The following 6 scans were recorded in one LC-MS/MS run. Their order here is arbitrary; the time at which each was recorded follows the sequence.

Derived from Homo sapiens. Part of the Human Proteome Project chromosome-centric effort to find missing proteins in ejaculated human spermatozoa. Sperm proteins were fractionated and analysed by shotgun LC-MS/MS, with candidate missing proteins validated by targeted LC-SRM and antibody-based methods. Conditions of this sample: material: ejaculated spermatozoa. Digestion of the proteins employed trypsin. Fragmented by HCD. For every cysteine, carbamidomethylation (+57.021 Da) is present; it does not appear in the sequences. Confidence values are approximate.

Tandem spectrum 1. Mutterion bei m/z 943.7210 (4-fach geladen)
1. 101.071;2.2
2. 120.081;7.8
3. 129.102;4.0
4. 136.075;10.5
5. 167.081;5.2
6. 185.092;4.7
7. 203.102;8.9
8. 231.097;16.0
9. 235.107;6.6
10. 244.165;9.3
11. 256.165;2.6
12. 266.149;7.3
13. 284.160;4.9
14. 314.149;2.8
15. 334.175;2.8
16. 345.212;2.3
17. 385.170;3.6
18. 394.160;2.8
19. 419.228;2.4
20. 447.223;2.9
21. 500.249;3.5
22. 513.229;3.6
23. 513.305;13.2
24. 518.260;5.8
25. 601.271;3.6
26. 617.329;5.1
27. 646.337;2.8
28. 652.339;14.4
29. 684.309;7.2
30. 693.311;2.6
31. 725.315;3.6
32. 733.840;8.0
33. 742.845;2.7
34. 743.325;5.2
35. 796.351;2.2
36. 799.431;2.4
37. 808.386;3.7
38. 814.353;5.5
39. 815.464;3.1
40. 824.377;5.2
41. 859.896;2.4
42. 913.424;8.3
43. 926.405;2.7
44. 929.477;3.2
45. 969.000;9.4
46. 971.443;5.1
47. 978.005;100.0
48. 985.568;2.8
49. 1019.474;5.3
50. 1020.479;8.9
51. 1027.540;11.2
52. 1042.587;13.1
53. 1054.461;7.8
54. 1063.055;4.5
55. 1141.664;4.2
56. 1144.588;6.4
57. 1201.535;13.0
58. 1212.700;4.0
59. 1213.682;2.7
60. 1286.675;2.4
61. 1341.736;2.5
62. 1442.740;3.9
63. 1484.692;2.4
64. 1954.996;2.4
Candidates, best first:
1) TEYSDKTTQFPSVYAVPGTEQTEAVGGLSSKPATPK [99%]
Identified fragments:
- 101.07: Q immonium
- 120.08: F immonium
- 129.10: y1-H2O
- 136.08: Y immonium
- 167.08: int(PS-H2O)
- 185.09: int(PS)
- 203.10: a2
- 231.10: b2
- 235.11: int(YA)
- 244.17: y2
- 266.15: int(PSV-H2O)
- 284.16: int(PSV)
- 334.18: int(VYA)
- 345.21: y3
- 385.17: int(PGTE)
- 394.16: b3
- 447.22: int(PSVY)
- 513.23: int(PGTEQ)
- 513.31: y5
- 518.26: int(PSVYA)
- 601.27: b10^2
- 617.33: int(PSVYAV)
- 652.34: y20^3
- 684.31: b12-H2O^2
- 693.31: b12^2
- 733.84: b13-H2O^2
- 742.85: b13^2
- 815.46: y8
- 824.38: b14^2
- 859.90: b15^2
- 926.41: b8
- 929.48: y19^2
- 969.00: y20-H2O^2
- 978.01: y20^2
- 985.57: y10
- 1027.54: y21^2
- 1042.59: y11
- 1054.46: b9
- 1063.06: y22^2
- 1141.66: y12
- 1144.59: y23^2
- 1201.54: b10
- 1212.70: y13
- 1341.74: y14
- 1484.69: b13
- 1955.00: y20
Eluted at 55.0 min

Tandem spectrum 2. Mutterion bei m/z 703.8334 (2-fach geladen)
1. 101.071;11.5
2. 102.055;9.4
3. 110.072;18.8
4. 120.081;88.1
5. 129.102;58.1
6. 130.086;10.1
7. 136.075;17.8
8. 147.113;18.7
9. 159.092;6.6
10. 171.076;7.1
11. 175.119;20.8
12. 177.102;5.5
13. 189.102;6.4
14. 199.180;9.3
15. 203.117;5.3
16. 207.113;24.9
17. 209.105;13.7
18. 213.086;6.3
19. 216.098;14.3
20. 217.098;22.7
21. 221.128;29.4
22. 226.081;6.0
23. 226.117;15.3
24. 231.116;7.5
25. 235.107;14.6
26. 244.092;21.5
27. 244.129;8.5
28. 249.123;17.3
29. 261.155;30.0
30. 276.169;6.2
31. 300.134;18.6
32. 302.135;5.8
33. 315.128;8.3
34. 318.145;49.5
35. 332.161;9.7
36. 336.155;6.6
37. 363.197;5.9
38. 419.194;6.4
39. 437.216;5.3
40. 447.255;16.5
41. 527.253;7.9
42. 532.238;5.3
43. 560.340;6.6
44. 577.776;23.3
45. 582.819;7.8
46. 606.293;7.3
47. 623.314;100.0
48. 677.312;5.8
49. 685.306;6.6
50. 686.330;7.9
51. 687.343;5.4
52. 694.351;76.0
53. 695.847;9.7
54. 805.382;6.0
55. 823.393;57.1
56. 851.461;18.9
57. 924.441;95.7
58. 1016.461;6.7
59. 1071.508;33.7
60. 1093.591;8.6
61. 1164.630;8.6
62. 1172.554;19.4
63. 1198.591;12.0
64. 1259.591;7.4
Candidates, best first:
1) FSTFTEAPYSTR [99%]
Identified fragments:
- 102.06: E immonium
- 120.08: F immonium
- 136.08: Y immonium
- 175.12: y1
- 207.11: a2
- 217.10: b2-H2O
- 221.13: int(TF-CO)
- 235.11: b2
- 249.12: int(TF)
- 276.17: y2
- 302.14: int(TEA)
- 318.15: b3-H2O
- 332.16: int(APY)
- 336.16: b3
- 363.20: y3
- 419.19: int(APYS)
- 527.25: y9-H2O^2
- 577.78: y10-H2O^2
- 606.29: y5-NH3
- 623.31: y5
- 694.35: y6
- 805.38: y7-H2O
- 823.39: y7
- 924.44: y8
- 1071.51: y9
- 1172.55: y10
- 1259.59: y11
Eluted at 43.7 min

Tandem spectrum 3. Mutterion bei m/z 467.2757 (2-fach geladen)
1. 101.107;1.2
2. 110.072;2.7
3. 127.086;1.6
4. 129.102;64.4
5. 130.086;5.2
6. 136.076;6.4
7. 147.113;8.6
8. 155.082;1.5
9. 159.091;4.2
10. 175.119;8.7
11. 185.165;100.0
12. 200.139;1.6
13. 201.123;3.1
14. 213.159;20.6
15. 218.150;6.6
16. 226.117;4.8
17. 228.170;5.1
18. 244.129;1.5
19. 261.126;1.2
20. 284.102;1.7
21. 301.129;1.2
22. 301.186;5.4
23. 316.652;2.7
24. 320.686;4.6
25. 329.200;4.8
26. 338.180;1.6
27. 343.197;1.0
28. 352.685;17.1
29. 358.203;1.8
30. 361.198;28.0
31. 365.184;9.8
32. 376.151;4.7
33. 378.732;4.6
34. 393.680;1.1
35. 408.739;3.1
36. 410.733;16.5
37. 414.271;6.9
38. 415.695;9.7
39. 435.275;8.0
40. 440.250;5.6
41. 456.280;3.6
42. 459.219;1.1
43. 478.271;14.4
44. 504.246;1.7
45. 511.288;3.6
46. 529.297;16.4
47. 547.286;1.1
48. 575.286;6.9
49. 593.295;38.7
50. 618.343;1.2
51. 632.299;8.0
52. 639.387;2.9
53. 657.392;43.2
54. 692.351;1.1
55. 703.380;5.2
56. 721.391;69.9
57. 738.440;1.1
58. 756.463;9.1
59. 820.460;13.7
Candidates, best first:
1) IVKDIM[Oxidation]AK [99%]
Identified fragments:
- 101.11: K immonium
- 129.10: y1-H2O
- 130.09: y1-NH3
- 147.11: y1
- 185.17: a2
- 200.14: y2-H2O
- 201.12: y2-NH3
- 213.16: b2
- 218.15: y2
- 228.17: int(VK)
- 244.13: int(KD)
- 261.13: int(IM[Oxidation])
- 301.19: y3-CH4SO
- 329.20: y6-CH4SO^2
- 343.20: int(VKD)
- 352.69: y6-NH3^2
- 361.20: y6^2
- 365.18: y3
- 376.15: int(DIM[Oxidation])
- 378.73: y7-CH4SO^2
- 410.73: y7^2
- 414.27: y4-CH4SO
- 435.28: precursor-CH4SO^2
- 456.28: b4
- 478.27: y4
- 504.25: int(KDIM[Oxidation])
- 529.30: y5-CH4SO
- 575.29: y5-H2O
- 593.30: y5
- 657.39: y6-CH4SO
- 703.38: y6-H2O
- 721.39: y6
- 756.46: y7-CH4SO
- 820.46: y7
Eluted at 11.5 min

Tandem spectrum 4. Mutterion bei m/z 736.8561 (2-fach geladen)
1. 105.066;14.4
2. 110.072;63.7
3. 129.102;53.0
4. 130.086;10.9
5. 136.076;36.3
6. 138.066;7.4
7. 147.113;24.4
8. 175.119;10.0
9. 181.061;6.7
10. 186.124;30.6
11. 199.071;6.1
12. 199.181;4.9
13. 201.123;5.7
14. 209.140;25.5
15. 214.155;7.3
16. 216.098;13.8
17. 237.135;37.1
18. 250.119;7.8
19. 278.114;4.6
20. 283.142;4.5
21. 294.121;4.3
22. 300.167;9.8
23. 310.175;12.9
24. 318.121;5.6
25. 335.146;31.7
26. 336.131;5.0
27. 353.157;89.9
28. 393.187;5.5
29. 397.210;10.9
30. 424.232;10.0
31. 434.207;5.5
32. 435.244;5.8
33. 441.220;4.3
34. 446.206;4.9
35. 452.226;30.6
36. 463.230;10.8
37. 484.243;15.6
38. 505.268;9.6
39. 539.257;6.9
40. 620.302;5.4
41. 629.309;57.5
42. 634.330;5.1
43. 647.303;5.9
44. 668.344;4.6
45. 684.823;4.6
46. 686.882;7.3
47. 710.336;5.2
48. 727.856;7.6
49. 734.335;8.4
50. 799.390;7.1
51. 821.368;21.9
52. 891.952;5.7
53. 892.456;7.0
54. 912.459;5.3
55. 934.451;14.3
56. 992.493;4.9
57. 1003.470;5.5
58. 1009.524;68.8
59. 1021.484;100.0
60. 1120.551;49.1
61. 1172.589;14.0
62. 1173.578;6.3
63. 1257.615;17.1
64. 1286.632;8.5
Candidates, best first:
1) SQHVSLSSYSSYK [99%]
Identified fragments:
- 110.07: H immonium
- 129.10: y1-H2O
- 130.09: y1-NH3
- 136.08: Y immonium
- 147.11: y1
- 199.07: b2-NH3
- 201.12: int(SL)
- 209.14: int(HV-CO)
- 216.10: b2
- 237.14: int(HV)
- 310.18: y2
- 335.15: b3-H2O
- 336.13: b3-NH3
- 353.16: b3
- 397.21: y3
- 424.23: a4
- 452.23: b4
- 484.24: y4
- 539.26: b5
- 620.30: y11-H2O^2
- 629.31: y11^2
- 634.33: b6-H2O
- 647.30: y5
- 684.82: y12-NH3^2
- 727.86: precursor-H2O^2
- 734.34: y6
- 821.37: y7
- 934.45: y8
- 1003.47: y9-H2O
- 1021.48: y9
- 1120.55: y10
- 1257.62: y11
Eluted at 27.2 min

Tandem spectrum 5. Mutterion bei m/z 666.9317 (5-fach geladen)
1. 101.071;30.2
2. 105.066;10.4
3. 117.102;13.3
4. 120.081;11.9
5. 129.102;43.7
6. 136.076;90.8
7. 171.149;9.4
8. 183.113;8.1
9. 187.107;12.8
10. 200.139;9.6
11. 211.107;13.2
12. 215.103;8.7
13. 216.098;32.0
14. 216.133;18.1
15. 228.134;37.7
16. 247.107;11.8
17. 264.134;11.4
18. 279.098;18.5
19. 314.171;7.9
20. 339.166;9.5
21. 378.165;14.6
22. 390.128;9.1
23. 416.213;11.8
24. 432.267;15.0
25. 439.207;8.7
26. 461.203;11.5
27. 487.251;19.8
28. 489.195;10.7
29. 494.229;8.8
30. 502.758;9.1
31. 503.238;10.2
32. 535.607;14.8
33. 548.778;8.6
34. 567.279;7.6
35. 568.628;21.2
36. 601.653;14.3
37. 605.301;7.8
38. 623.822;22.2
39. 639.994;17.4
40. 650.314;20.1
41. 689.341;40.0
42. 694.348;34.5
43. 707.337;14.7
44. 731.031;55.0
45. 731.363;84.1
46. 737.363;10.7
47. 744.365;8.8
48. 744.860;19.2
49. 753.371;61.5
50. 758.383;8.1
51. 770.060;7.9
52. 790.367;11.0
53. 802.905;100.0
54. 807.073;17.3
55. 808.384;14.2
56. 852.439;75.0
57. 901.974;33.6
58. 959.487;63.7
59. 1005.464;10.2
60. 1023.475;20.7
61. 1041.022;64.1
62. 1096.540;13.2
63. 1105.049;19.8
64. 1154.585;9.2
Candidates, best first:
1) SKEAAYGTSQVQYDVVVQMLEKEEADRTR [99%]
Identified fragments:
- 101.07: Q immonium
- 136.08: Y immonium
- 187.11: int(DV-CO)
- 200.14: int(QV-CO)
- 215.10: int(DV)
- 216.10: int(SQ)
- 216.13: b2
- 228.13: int(QV)
- 279.10: int(YD)
- 314.17: int(DVV)
- 378.17: int(YDV)
- 416.21: b4
- 432.27: y3
- 439.21: b9-H2O^2
- 487.25: b5
- 502.76: y8^2
- 503.24: b10-H2O^2
- 535.61: y13^3
- 567.28: y9^2
- 568.63: y14^3
- 601.65: y15^3
- 623.82: y10^2
- 639.99: y16^3
- 650.31: b6
- 689.34: y11^2
- 694.35: y17^3
- 707.34: b7
- 744.37: y12-H2O^2
- 744.86: y12-NH3^2
- 753.37: y12^2
- 770.06: y19^3
- 790.37: b8-H2O
- 802.91: y13^2
- 808.38: b8
- 852.44: y14^2
- 901.97: y15^2
- 959.49: y16^2
- 1005.46: b10-H2O
- 1023.48: b10
- 1041.02: y17^2
- 1096.54: y18-NH3^2
- 1105.05: y18^2
- 1154.59: y19^2
Eluted at 60.6 min

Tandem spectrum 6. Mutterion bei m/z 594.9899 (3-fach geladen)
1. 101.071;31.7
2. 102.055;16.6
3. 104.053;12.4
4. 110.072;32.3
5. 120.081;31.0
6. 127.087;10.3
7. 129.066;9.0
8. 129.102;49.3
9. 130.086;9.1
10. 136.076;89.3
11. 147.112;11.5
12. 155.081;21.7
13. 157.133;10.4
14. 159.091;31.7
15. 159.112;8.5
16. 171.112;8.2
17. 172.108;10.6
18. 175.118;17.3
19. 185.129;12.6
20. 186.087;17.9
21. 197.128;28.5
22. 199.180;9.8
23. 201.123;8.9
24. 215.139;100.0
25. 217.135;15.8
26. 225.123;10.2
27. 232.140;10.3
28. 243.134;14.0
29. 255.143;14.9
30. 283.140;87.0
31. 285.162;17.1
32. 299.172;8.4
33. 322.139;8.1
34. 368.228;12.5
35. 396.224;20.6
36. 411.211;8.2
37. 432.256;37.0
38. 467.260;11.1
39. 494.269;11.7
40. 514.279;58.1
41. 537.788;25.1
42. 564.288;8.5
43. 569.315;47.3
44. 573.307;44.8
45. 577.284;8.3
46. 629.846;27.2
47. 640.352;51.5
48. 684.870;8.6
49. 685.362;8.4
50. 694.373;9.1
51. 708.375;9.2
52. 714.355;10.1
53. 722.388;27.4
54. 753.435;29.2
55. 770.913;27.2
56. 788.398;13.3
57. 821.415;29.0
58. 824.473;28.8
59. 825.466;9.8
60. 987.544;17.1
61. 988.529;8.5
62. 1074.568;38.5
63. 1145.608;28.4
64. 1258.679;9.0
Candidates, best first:
1) ELPGQLASYALAHSLGR [99%]
Identified fragments:
- 101.07: Q immonium
- 102.06: a1
- 110.07: H immonium
- 127.09: int(PG-CO)
- 136.08: Y immonium
- 155.08: int(PG)
- 157.13: int(LA-CO)
- 171.11: int(LG)
- 175.12: y1
- 185.13: int(LA)
- 186.09: int(GQ)
- 201.12: int(SL)
- 215.14: a2
- 225.12: b2-H2O
- 232.14: y2
- 243.13: b2
- 283.14: int(PGQ)
- 285.16: y5^2
- 299.17: int(GQL)
- 322.14: int(ASY)
- 396.22: int(LPGQ)
- 432.26: y4
- 467.26: int(PGQLA)
- 494.27: y9^2
- 514.28: y15^3
- 537.79: y10^2
- 569.32: y5
- 573.31: y11^2
- 629.85: y12^2
- 640.35: y6
- 684.87: y13-H2O^2
- 685.36: y13-NH3^2
- 722.39: y14^2
- 753.44: y7
- 770.91: y15^2
- 824.47: y8
- 987.54: y9
- 1074.57: y10
- 1145.61: y11
- 1258.68: y12
Eluted at 62.7 min